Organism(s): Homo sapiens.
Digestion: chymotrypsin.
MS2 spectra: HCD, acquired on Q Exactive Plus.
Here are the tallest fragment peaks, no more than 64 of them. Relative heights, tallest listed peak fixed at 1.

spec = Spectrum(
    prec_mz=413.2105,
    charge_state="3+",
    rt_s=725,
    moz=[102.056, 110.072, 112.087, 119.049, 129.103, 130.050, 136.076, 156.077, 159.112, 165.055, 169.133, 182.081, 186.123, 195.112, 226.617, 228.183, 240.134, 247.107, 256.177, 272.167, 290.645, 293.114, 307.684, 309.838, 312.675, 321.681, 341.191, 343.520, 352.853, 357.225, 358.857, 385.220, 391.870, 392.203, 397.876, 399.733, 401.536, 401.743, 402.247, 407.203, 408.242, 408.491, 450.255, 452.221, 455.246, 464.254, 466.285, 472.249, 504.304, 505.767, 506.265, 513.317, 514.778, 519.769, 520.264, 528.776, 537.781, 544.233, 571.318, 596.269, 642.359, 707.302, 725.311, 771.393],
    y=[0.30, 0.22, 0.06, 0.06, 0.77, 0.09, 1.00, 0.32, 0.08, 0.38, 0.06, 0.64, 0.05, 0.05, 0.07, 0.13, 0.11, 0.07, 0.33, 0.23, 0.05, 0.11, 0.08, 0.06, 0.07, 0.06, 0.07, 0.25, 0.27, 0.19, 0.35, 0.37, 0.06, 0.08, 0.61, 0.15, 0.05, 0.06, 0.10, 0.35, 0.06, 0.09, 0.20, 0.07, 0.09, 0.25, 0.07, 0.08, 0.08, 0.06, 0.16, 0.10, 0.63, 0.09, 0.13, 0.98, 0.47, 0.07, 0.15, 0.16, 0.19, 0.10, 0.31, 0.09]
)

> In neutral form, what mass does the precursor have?
Using (m/z − 1.00728) × 3, the mass is 1236.610 Da.

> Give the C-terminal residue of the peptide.
The residue is tyrosine (Y).

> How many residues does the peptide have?
Residue count: 9.

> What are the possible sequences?
* RVEKEREEY (confident, 99%)

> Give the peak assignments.
imm(Y) 136.076
b8²⁺ 528.776
y1 182.081
b3 385.220
prec-H2O³⁺ 407.203
b2 256.177
y5 725.311
imm(E) 102.056
b7²⁺ 464.254
b5 642.359
a3 357.225
y4 596.269
b6²⁺ 399.733
b8-NH3²⁺ 520.264
a2 228.183
y2-H2O 293.114
y5-H2O 707.302
b4 513.317
b8-H2O²⁺ 519.769
b7-H2O²⁺ 455.246
internal-EREE 544.233
b5-H2O²⁺ 312.675
b5²⁺ 321.681
imm(R-NH3) 112.087

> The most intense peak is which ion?
m/z 136.076 is due to imm(Y), that is, the immonium ion of tyrosine.